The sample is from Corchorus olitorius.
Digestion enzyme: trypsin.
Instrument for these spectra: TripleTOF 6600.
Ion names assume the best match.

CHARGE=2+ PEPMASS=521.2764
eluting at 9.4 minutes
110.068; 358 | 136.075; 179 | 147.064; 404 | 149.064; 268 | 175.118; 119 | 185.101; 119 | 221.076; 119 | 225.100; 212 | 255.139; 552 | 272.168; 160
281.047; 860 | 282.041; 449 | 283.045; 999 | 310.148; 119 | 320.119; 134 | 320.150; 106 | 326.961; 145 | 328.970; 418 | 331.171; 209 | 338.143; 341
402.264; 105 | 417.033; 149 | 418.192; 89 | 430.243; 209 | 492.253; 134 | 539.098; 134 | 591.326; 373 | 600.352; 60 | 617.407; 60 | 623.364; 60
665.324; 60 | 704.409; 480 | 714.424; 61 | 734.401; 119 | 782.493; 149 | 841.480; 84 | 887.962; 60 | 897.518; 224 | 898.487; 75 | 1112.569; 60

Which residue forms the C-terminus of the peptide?
R = arginine.

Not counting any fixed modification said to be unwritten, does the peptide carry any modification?
Yes, the peptide bears acetylation on the N-terminus.

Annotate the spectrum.
175.118  y1
272.168  y2
492.253  y4
591.326  y5
704.409  y6
841.480  y7
338.143  b3
255.139  y2-NH3
418.192  y3-NH3
310.148  a3
136.075  imm Y

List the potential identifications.
[Acetyl]-ASHIVGYPR - 99%

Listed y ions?
y1, y2, y4, y5, y6 and y7.